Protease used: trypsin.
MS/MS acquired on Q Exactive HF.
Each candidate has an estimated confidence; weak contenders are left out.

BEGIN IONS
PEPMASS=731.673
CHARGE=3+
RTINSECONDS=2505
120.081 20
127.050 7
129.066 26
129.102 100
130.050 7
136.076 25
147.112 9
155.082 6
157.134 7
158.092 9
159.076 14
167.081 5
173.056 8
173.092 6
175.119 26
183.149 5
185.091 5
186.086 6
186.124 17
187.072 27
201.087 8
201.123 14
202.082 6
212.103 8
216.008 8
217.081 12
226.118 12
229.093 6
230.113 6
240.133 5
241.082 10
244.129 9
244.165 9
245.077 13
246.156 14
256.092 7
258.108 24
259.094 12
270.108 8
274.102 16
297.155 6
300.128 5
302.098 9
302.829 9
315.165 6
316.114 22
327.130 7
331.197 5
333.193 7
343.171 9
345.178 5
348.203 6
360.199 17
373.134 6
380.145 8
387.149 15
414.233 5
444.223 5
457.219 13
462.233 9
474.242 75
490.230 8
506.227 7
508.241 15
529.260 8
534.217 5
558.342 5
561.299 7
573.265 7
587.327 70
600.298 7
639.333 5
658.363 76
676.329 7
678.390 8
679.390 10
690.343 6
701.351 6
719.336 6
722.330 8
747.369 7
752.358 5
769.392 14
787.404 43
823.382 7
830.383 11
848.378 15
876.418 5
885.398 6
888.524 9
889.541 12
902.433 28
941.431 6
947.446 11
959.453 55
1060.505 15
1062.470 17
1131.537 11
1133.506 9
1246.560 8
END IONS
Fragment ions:
- y6, 658.363
- y4, 474.242
- y5, 587.327
- y9, 959.453
- y7, 787.404
- y8, 902.433
- internal GE, 187.072
- b2, 129.066
- y1, 175.119
- b3, 258.108
- internal GEE, 316.114
- imm(F), 120.081
- b10, 1062.470
- y3, 360.199
- internal GK, 186.124
- internal TGD, 274.102
- b4, 387.149
- b8, 848.378
- y10, 1060.505
- y2, 246.156
- internal TG, 159.076
- y7-H2O, 769.392
- internal DE, 245.077
- y4-NH3, 457.219
- internal EE, 259.094
- internal DE-CO, 217.081
- y11, 1131.537
- b9, 947.446
- internal EE-H2O, 241.082
- internal GDE, 302.098
- y3-NH3, 343.171
- b11, 1133.506
- internal EFGK, 462.233
- y1-NH3, 158.092
- internal GD, 173.056
- internal EA, 201.087
- y12, 1246.560
- internal TGD-H2O, 256.092
- internal FGK, 333.193
- a5, 506.227
- b7, 719.336
- internal AT, 173.092
- internal AT-H2O, 155.082
- a3, 230.113
- internal GKE, 315.165
- internal GDEA, 373.134
- internal GKE-H2O, 297.155
- internal NN, 229.093
- internal NA, 186.086
- y8-NH3, 885.398
- internal NNA, 300.128
- b5, 534.217
- internal GKEV, 414.233
Top candidate: AGEEFGKEVN[+0.9840]ATGDEAINNAR - 99%
Elemental formula: C90H141N27O37 | Calculated mass: 2191.9982 Da | Bonds covered: 18 of 20 | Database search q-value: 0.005 | Stretches of unproven order: A1-G2, G6-K7